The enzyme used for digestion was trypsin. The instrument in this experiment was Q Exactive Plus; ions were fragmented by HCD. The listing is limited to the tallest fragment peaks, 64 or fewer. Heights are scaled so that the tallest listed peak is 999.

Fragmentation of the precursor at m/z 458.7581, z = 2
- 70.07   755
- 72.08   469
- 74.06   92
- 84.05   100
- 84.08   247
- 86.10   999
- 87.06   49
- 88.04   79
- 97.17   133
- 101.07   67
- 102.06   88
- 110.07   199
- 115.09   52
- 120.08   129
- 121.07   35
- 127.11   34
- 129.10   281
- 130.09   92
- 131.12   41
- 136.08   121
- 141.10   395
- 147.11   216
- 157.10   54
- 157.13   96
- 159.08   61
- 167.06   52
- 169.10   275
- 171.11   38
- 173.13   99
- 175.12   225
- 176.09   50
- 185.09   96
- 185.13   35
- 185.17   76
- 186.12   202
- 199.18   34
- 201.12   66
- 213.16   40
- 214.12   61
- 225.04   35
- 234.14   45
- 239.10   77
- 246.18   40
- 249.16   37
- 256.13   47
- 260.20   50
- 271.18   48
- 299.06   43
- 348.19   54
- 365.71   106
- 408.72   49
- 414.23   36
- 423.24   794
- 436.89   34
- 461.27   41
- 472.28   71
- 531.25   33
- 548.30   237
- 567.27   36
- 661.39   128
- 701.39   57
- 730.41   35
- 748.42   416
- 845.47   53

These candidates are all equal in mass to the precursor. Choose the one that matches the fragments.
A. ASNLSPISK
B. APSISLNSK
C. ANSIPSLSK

B. b and y ions that find a matching peak: 5 for A, 11 for B and 4 for C.

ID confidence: 99%
Peak annotations: 86.10 = L/I immonium | 423.24 = y8^2+ | 70.07 = P immonium | 748.42 = y7 | 141.10 = a2 | 129.10 = y1-H2O | 169.10 = b2 | 84.08 = K-NH3 immonium | 548.30 = y5 | 147.11 = y1 | 661.39 = y6 | 365.71 = y7-H2O^2+ | 173.13 = internal-SI-CO | 185.09 = internal-PS | 130.09 = y1-NH3 | 201.12 = internal-SI | 157.10 = internal-PS-CO | 348.19 = y3 | 845.47 = y8 | 87.06 = N immonium | 256.13 = b3 | 234.14 = y2 | 461.27 = y4 | 414.23 = y8-H2O^2+ | 730.41 = y7-H2O